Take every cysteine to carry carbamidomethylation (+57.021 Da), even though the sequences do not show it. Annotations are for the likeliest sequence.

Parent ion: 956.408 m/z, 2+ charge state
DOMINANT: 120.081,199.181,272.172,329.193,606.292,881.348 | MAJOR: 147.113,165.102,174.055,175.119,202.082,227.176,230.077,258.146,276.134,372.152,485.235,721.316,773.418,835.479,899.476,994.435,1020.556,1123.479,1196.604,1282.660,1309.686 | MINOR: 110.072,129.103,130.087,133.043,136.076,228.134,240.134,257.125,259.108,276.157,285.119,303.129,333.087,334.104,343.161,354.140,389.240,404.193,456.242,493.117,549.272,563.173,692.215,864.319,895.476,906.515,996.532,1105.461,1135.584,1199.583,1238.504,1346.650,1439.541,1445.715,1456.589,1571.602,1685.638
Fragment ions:
* 147.11 = y1
* 276.16 = y2
* 389.24 = y3
* 549.27 = y4
* 606.29 = y5
* 721.32 = y6
* 881.35 = y7
* 994.44 = y8
* 1123.48 = y9
* 1238.50 = y10
* 1571.60 = y12
* 1685.64 = y13
* 227.18 = b2
* 456.24 = b4
* 129.10 = y1-H2O
* 130.09 = y1-NH3
* 258.15 = y2-H2O
* 864.32 = y7-NH3
* 1105.46 = y9-H2O
* 1439.54 = y11-NH3
* 199.18 = a2
* 202.08 = ND-CO internal
* 228.13 = LN internal
* 230.08 = ND internal
* 333.09 = CDG internal
* 334.10 = DW(+31.99) internal
* 343.16 = LND internal
* 493.12 = CDGC internal
* 563.17 = NDW(+31.99)D internal
* 133.04 = imm(C(cam))
Proposed sequence: ILNDW(+31.99)DEICDGCIEK
Estimated confidence: 90%
Formula: C79H122N20O31S2 | Intensity explained: 49% | Backbone bonds with an ion: 13 of 14 | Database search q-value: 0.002 | Measured neutral mass: 1910.801 Da | Residues whose order the peaks leave open: none

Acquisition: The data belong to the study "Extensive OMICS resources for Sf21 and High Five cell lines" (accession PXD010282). Species listed for the study: Spodoptera frugiperda and Trichoplusia ni. Sample details: strain: Sf21; material: cells; extract: tryptic peptides, high pH reversed-phase prefractionated; method: MaxQuant Andromeda peak list, HCD FTMS. Protein cleavage by trypsin. Where isotope peaks gave a fragment's charge, it was converted to its singly charged m/z.